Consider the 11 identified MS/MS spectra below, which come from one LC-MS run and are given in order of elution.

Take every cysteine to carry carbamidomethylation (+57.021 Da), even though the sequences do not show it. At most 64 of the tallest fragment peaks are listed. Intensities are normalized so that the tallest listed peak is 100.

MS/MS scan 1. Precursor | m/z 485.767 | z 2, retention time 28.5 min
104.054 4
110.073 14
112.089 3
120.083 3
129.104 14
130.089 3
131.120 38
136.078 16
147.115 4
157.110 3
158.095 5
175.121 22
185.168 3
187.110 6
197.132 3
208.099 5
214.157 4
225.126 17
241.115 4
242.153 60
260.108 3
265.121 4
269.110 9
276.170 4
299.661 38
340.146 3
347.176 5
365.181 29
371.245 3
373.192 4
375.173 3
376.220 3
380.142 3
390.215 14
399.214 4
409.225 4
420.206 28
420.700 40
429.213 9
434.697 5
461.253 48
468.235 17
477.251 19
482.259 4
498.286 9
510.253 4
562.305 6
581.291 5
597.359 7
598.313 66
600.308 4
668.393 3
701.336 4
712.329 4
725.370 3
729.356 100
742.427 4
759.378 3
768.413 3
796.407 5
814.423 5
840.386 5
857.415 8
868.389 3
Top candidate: RLYEYAR
Conf.: 90%
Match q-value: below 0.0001
Peaks accounted for: Imm-R-NH3 = 112.089 | Imm-Y = 136.078 | y1-H2O = 157.110 | y1-NH3 = 158.095 | y1 = 175.121 | y3 = 409.225 | prec-NH3²⁺ = 477.251 | b4 = 562.305 | y5 = 701.336 | b5 = 725.370 | a6 = 768.413 | b6 = 796.407 | y6 = 814.423

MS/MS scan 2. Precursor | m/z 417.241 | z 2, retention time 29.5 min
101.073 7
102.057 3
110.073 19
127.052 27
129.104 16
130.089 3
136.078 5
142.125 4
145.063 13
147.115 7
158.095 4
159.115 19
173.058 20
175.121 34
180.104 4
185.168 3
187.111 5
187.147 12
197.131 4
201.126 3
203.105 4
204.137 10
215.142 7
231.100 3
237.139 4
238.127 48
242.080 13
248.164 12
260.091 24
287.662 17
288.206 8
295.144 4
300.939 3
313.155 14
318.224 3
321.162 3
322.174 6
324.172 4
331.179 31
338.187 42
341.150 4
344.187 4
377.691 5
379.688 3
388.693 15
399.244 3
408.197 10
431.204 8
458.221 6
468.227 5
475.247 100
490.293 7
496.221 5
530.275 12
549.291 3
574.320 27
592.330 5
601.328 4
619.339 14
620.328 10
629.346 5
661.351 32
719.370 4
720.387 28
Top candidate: ITELETK
Conf.: 90%
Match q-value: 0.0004
Peaks accounted for: Imm-E = 102.057 | y1-H2O = 129.104 | y1-NH3 = 130.089 | y1 = 147.115 | a2 = 187.147 | b2-H2O = 197.131 | b2 = 215.142 | y4-NH3²⁺ = 237.139 | y2 = 248.164 | b3 = 344.187 | y4 = 490.293 | y5-H2O = 601.328 | y5 = 619.339 | y6 = 720.387

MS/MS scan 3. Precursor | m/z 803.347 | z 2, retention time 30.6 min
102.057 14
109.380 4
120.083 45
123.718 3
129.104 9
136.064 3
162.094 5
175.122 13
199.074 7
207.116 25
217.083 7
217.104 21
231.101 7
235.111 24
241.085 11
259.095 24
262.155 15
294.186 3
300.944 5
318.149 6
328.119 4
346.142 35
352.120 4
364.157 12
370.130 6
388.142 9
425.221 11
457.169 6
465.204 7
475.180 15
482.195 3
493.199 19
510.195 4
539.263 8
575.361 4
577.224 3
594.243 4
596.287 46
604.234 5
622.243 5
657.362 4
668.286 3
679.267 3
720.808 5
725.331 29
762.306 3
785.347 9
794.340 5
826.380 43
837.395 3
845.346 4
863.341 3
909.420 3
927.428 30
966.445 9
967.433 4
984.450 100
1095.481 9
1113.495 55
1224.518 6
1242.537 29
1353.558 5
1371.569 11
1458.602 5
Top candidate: FSEEEGTTEGNYSR
Conf.: 99%
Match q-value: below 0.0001
Peaks accounted for: Imm-E = 102.057 | Imm-F = 120.083 | y1 = 175.122 | SE-H2O internal = 199.074 | a2 = 207.116 | SE internal = 217.083 | TE internal = 231.101 | b2 = 235.111 | EE-H2O internal = 241.085 | EE internal = 259.095 | y2 = 262.155 | b3-H2O = 346.142 | b3 = 364.157 | EEE-H2O internal = 370.130 | EEE internal = 388.142 | y3 = 425.221 | a4 = 465.204 | b4 = 493.199 | y4 = 539.263 | y5 = 596.287 | b5-H2O = 604.234 | b5 = 622.243 | b6 = 679.267 | y13-H2O²⁺ = 720.808 | y6 = 725.331 | b7-H2O = 762.306 | prec-H2O²⁺ = 794.340 | y7 = 826.380 | y8-H2O = 909.420 | y8 = 927.428 | y9-H2O = 966.445 | y9-NH3 = 967.433 | y9 = 984.450 | y10-H2O = 1095.481 | y10 = 1113.495 | y11-H2O = 1224.518 | y11 = 1242.537

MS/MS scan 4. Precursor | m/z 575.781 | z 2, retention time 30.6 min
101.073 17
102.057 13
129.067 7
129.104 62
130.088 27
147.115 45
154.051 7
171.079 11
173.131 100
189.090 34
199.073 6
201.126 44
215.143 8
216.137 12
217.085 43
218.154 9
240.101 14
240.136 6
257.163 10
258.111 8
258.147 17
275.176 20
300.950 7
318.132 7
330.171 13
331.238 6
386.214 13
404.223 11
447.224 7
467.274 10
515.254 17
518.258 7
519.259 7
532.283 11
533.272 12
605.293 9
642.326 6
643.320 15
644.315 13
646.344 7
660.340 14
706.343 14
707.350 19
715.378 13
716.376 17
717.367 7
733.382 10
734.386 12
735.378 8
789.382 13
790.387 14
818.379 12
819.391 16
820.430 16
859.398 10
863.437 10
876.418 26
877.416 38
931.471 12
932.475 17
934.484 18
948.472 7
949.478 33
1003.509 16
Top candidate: SEATQENIMK
Conf.: 90%
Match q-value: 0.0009
Peaks accounted for: y1-NH3 = 130.088 | y1 = 147.115 | a2 = 189.090 | b2-H2O = 199.073 | b2 = 217.085 | y7 = 863.437 | y8 = 934.484

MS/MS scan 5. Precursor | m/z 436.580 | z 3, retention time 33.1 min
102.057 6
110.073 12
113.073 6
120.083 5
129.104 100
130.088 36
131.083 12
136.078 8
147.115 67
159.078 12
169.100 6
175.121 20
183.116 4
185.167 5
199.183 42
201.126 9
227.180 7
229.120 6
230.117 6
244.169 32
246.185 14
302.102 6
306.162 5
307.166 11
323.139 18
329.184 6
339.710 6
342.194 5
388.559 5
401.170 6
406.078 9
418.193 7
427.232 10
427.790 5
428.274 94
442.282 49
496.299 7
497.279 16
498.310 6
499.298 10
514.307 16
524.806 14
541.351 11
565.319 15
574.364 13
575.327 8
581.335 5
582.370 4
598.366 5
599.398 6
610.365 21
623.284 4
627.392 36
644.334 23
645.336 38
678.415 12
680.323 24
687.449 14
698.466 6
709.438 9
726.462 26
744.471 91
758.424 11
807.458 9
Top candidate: ASTGAIEHVPVAR
Conf.: 90%
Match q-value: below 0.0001
Peaks accounted for: Imm-E = 102.057 | Imm-H = 110.073 | a2 = 131.083 | b2 = 159.078 | y1 = 175.121 | y6²⁺ = 339.710 | y4 = 442.282 | y9²⁺ = 496.299 | y10²⁺ = 524.806 | y5 = 541.351 | y11²⁺ = 575.327 | y6 = 678.415 | y7 = 807.458

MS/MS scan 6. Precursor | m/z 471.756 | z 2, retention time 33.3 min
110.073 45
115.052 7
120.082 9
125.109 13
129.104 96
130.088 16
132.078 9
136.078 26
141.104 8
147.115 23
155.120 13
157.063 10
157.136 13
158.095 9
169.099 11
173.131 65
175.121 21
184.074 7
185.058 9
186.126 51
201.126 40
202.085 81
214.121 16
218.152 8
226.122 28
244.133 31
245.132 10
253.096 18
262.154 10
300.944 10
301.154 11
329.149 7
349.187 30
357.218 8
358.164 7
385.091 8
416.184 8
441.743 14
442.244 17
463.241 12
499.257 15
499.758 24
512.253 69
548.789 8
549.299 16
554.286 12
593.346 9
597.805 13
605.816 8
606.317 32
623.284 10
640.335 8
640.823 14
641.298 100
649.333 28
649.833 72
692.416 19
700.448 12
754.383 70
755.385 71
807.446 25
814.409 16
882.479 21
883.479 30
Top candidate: KDIEYFK
Conf.: 90%
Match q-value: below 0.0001
Peaks accounted for: Imm-F = 120.082 | y1-NH3 = 130.088 | Imm-Y = 136.078 | y1 = 147.115 | b2-H2O = 226.122 | b2 = 244.133 | b3 = 357.218 | prec-NH3²⁺ = 463.241 | y6 = 814.409

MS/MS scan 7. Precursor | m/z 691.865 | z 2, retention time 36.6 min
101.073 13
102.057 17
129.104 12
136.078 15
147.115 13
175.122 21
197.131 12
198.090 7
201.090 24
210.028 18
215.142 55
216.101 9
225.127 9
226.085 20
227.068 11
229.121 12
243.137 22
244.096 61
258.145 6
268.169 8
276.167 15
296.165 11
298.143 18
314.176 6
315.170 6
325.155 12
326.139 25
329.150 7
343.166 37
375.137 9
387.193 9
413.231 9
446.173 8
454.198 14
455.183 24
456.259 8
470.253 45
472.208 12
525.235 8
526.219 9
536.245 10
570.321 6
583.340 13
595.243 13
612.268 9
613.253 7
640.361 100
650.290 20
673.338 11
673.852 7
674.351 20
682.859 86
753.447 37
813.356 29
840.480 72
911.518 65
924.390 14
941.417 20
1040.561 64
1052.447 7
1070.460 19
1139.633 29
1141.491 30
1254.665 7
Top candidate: QDVEASIGIGHTR
Conf.: 99%
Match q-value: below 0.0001
Taxon: Carnobacterium divergens
Peaks accounted for: a1 = 101.073 | Imm-E = 102.057 | y1 = 175.122 | EA internal = 201.090 | a2 = 216.101 | b2-H2O = 226.085 | b2-NH3 = 227.068 | VE internal = 229.121 | b2 = 244.096 | y2 = 276.167 | a3 = 315.170 | b3-H2O = 325.155 | b3-NH3 = 326.139 | b3 = 343.166 | VEAS internal = 387.193 | y3 = 413.231 | b4-H2O = 454.198 | b4-NH3 = 455.183 | y9²⁺ = 456.259 | y4 = 470.253 | b4 = 472.208 | b5-H2O = 525.235 | b5-NH3 = 526.219 | y11²⁺ = 570.321 | y5 = 583.340 | b6-H2O = 612.268 | b6-NH3 = 613.253 | y6 = 640.361 | prec-H2O²⁺ = 682.859 | y7 = 753.447 | y8 = 840.480 | y9 = 911.518 | y10 = 1040.561 | y11 = 1139.633 | y12 = 1254.665
Probable co-eluting peptide: ELAEQYNMEEK, charge 2, m/z 692.32; its peaks: y1 = 147.115 | b2 = 243.137 | b3 = 314.176 | y4 = 536.245 | y5 = 650.290 | y6 = 813.356 | y7 = 941.417 | y8 = 1070.460 | y9 = 1141.491

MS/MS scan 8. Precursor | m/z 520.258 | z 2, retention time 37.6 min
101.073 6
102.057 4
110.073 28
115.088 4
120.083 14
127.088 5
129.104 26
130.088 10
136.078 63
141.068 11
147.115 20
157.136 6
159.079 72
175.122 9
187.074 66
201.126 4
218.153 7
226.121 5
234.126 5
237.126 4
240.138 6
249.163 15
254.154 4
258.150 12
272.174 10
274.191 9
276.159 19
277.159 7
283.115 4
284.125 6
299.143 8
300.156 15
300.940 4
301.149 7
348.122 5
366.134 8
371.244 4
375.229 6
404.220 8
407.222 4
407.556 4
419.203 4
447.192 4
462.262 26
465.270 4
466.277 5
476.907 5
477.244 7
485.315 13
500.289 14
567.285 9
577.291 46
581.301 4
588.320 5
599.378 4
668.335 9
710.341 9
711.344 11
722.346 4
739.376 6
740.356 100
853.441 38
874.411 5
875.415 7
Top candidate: DALYDSVEK
Conf.: 99%
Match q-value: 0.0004
Taxon: Carnobacterium divergens
Peaks accounted for: Imm-E = 102.057 | y1-H2O = 129.104 | y1-NH3 = 130.088 | Imm-Y = 136.078 | y1 = 147.115 | a2 = 159.079 | b2 = 187.074 | LY-CO internal = 249.163 | y2-H2O = 258.150 | y2 = 276.159 | LY internal = 277.159 | b3 = 300.156 | YDS-H2O internal = 348.122 | YDS internal = 366.134 | y3 = 375.229 | y4 = 462.262 | y5 = 577.291 | y6-H2O = 722.346 | y6 = 740.356 | y7 = 853.441

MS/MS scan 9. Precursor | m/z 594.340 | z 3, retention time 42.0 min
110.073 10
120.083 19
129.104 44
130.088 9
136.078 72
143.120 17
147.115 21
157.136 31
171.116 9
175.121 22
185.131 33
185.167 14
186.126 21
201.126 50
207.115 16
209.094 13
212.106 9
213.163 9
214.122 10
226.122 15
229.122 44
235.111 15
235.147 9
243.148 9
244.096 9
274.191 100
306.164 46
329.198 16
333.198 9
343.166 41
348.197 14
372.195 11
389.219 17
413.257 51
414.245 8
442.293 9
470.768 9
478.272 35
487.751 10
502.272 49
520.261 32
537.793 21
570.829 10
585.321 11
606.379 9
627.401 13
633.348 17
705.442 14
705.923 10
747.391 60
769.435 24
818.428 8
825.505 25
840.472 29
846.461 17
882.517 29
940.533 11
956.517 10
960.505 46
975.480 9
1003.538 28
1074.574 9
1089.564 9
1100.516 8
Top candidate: NKEGLVSIDPTGKLPGR
Conf.: 90%
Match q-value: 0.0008
Peaks accounted for: y1 = 175.121 | b2-NH3 = 226.122 | b2 = 243.148 | y3 = 329.198 | b3 = 372.195 | y8²⁺ = 413.257 | y9²⁺ = 470.768 | y11²⁺ = 570.829 | y6 = 627.401 | y8 = 825.505 | y9 = 940.533 | b9 = 956.517

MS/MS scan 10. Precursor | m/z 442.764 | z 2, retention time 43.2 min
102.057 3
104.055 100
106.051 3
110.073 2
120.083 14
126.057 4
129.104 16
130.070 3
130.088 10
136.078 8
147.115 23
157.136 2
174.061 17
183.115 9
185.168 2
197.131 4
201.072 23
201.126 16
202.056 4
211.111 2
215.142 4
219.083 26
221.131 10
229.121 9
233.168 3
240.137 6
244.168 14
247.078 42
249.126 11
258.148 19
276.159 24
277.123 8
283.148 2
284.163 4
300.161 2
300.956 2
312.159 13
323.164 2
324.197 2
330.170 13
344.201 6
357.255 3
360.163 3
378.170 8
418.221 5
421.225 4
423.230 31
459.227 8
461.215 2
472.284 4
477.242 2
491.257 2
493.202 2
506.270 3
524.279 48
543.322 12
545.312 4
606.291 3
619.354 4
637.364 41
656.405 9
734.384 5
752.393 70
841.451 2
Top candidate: EVLADLPK
Conf.: 90%
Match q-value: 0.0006
Peaks accounted for: a1 = 102.057 | y1-H2O = 129.104 | y1-NH3 = 130.088 | y1 = 147.115 | a2 = 201.126 | b2-H2O = 211.111 | b2 = 229.121 | y2 = 244.168 | b3-H2O = 324.197 | y3 = 357.255 | y4 = 472.284 | y5 = 543.322 | y6 = 656.405
Probable co-eluting peptide: MDITFEK, charge 2, m/z 442.22; its peaks: b2 = 247.078 | y2 = 276.159 | b3 = 360.163 | y3 = 423.230 | b4 = 461.215 | y4 = 524.279 | y5 = 637.364 | y6 = 752.393

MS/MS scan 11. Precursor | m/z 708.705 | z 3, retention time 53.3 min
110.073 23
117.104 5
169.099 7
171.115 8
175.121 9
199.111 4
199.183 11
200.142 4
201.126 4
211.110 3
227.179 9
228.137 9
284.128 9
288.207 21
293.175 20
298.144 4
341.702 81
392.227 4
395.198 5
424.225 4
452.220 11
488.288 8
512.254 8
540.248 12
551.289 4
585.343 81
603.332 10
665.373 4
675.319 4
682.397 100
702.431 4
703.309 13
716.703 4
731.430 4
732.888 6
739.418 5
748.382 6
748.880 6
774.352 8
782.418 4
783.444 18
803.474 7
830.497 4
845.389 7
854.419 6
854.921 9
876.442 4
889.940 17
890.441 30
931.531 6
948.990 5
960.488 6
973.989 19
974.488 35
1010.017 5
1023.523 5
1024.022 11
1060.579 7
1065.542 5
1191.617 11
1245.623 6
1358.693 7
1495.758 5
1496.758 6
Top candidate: VQGFEVGADDYIVKPFSPR
Conf.: 90%
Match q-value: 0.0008
Peaks accounted for: y1 = 175.121 | a2 = 200.142 | b2-NH3 = 211.110 | b2 = 228.137 | y5 = 603.332 | y6 = 731.430 | y13²⁺ = 732.888 | y14²⁺ = 782.418 | y7 = 830.497 | y17²⁺ = 948.990
Probable co-eluting peptide: VSDTHYAATWLLHPDAPAVTPPAEIR, charge 4, m/z 707.88; its peaks: y2 = 288.207 | y4 = 488.288 | b5 = 540.248 | y5 = 585.343 | y6 = 682.397 | b6 = 703.309 | b7 = 774.352 | y7 = 783.444 | b8 = 845.389 | b12 = 1358.693 | b13 = 1495.758

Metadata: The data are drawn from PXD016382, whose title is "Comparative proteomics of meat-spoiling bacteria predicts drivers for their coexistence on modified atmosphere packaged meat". Conditions of this sample: material: bacterial cells; medium: meat simulation medium; time: exponential growth phase. Protease: trypsin. Mass spectrometer: Q Exactive HF-X. Fragmentation method: HCD.